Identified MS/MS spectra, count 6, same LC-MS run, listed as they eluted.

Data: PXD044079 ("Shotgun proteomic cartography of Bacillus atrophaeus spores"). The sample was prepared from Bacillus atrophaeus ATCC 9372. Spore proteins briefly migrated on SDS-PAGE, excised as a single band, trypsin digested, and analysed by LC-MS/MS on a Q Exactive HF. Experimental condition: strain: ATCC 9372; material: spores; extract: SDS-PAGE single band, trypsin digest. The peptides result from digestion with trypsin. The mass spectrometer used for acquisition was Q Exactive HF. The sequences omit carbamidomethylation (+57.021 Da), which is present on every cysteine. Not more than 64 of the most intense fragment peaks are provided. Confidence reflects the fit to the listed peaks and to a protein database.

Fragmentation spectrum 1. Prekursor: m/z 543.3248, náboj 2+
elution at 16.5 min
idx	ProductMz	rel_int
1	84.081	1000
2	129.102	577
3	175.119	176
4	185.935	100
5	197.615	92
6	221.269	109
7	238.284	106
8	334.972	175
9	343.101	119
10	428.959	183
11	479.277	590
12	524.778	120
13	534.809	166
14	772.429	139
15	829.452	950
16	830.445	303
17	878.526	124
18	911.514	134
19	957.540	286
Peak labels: immonium K-NH3 84.081; y8 829.452; y9^2+ 479.277; y9 957.540; y1 175.119; parent-NH3^2+ 534.809; y7 772.429
Putative IDs:
* KKGIDIQGAR (confidence 90%)
PTMs: none | Calculated monoisotopic mass: 1084.6353 Da | Precursor error: -0.2 ppm | Order taken from the database: I4-A9

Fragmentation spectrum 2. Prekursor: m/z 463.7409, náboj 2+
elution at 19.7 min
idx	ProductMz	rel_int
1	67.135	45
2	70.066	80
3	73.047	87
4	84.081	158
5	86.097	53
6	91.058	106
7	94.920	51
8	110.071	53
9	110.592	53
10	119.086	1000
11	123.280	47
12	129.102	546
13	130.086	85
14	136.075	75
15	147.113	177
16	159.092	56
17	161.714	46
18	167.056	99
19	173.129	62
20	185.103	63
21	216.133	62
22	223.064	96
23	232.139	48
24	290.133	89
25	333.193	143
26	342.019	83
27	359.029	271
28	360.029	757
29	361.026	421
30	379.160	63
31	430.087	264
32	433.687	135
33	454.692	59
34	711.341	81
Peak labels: y1-H2O 129.102; y1 147.113; immonium K-NH3 84.081; y2 333.193; y1-NH3 130.086; y5 711.341; immonium Y 136.075; b2 216.133; immonium W 159.092
Putative IDs:
* SKNTYWK (confidence 90%)
PTMs: none | Calculated monoisotopic mass: 925.4658 Da | Precursor error: +1.6 ppm | Order taken from the database: S1-K2, N3-Y5

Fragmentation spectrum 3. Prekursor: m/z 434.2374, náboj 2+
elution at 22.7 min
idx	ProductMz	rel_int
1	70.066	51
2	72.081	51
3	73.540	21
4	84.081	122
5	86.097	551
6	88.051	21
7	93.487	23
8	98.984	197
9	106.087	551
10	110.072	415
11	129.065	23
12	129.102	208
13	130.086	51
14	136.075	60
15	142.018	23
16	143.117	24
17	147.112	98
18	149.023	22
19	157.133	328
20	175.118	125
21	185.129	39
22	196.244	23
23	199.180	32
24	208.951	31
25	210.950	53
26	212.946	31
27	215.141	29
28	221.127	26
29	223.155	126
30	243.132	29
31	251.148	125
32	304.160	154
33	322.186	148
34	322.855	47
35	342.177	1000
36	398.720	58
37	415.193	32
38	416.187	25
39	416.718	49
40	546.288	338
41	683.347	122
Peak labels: y5^2+ 342.177; immonium L/I 86.097; immonium H 110.072; y4 546.288; a2 157.133; y2 304.160; b3 322.186; internal-IH-CO 223.155; internal-IH 251.148; y1 175.118; y5 683.347; y6^2+ 398.720; b2 185.129; y3-H2O 415.193; internal-IE 243.132
Putative IDs:
* AIHIEER (confidence 99%)
PTMs: none | Calculated monoisotopic mass: 866.4610 Da | Precursor error: -0.9 ppm | Order taken from the database: I4-E5

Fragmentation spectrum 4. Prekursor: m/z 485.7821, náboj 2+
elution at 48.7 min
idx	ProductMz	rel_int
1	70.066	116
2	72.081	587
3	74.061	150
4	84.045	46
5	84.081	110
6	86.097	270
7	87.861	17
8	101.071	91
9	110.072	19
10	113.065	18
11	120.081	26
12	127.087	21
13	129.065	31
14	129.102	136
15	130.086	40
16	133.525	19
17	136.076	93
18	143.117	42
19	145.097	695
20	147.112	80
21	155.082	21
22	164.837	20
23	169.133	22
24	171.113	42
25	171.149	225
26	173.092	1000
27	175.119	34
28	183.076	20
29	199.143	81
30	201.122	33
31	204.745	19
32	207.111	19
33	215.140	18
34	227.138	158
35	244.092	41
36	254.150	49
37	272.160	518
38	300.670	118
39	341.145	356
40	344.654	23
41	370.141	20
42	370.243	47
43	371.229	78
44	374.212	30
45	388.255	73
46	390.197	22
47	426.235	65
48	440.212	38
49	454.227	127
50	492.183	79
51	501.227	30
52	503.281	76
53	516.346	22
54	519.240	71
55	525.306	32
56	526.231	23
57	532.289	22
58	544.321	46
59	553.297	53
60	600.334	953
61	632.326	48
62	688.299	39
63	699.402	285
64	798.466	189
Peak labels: b2 173.092; y5 600.334; a2 145.097; immonium V 72.081; b3 272.160; internal-PDQ 341.145; y6 699.402; immonium L/I 86.097; internal-VV-CO 171.149; y7 798.466; a1 74.061; y1-H2O 129.102; internal-PDQI 454.227; y5^2+ 300.670; immonium P 70.066; immonium K-NH3 84.081; immonium Q 101.071; internal-VV 199.143; y1 147.112; b4 371.229; y4 503.281; y3 388.255; b3-H2O 254.150; y3-H2O 370.243; immonium Q-NH3 84.045; internal-AV 171.113; internal-AV-CO 143.117; internal-DQ 244.092; y1-NH3 130.086; internal-VPDQ 440.212; b2-H2O 155.082
Putative IDs:
* TAVVPDQIK (confidence 99%)
PTMs: none | Calculated monoisotopic mass: 969.5495 Da | Precursor error: +0.2 ppm | Order taken from the database: T1-A2, Q7-I8

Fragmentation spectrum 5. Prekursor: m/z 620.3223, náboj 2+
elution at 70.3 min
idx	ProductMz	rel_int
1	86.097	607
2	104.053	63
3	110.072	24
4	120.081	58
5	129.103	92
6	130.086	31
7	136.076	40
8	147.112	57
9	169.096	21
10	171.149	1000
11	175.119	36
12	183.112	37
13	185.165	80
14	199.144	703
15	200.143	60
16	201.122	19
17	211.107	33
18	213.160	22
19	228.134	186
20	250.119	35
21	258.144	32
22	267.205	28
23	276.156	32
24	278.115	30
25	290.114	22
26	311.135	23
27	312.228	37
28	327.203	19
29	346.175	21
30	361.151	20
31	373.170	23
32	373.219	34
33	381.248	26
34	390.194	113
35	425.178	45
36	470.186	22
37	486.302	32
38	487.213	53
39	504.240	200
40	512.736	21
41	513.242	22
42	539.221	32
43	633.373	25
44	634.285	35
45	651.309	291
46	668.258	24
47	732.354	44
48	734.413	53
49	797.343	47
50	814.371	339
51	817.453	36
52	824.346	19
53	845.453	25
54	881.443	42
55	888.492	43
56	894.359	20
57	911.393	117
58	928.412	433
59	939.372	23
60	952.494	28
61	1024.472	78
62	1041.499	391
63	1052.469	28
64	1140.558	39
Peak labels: a2 171.149; b2 199.144; immonium L/I 86.097; y7 928.412; y8 1041.499; y6 814.371; y5 651.309; y4 504.240; internal-IN 228.134; y7-NH3 911.393; y3 390.194; y1-H2O 129.103; internal-VI-CO 185.165; y8-NH3 1024.472; immonium F 120.081; y1 147.112; y4-NH3 487.213; y6-NH3 797.343; internal-NYF 425.178; immonium Y 136.076; y9 1140.558; b3 312.228; y5-NH3 634.285; internal-NY-CO 250.119; y2 276.156; internal-NYFN 539.221; y2-H2O 258.144; y1-NH3 130.086; internal-NY 278.115; y3-NH3 373.170; internal-VI 213.160; y8-NH3^2+ M+1 513.242; y8-NH3^2+ 512.736; internal-VIN 327.203
Putative IDs:
* VVINYFNNEK (confidence 99%)
PTMs: none | Calculated monoisotopic mass: 1238.6295 Da | Precursor error: +0.4 ppm | Order taken from the database: none
Probable second peptide in the scan: TGMAM(+15.99)TFITPR (2+, m/z 621.30): y1 175.119; b3 290.114; b4 361.151; y3 373.219; y4 486.302; y5 633.373; y6 734.413; y8 952.494

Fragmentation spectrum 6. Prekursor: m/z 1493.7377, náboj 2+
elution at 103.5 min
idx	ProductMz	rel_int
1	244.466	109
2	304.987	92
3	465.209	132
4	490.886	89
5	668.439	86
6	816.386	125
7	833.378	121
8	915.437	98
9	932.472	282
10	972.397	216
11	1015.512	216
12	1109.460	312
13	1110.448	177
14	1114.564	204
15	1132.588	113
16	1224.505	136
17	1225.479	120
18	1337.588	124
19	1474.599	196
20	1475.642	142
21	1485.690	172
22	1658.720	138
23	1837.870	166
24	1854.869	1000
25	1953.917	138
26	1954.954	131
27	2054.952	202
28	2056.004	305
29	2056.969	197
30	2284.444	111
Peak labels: y17 1854.869; y10 1109.460; b8 932.472; b9-H2O 1015.512; y9 972.397; b10-H2O 1114.564; y19 2054.952; y17-NH3 1837.870; y18 1953.917; y15 1658.720; y11 1224.505; y4 465.209; b7-NH3 816.386; y12 1337.588; b10 1132.588; b8-NH3 915.437
Putative IDs:
* ALIEEYNVTVPVAIHLDHGSSFESCAK (confidence 90%)
PTMs: only the fixed ones | Calculated monoisotopic mass: 2985.4542 Da | Precursor error: +2.2 ppm | Order taken from the database: A1-V8, P11-V12, A13-H15, G19-E23, S24-K27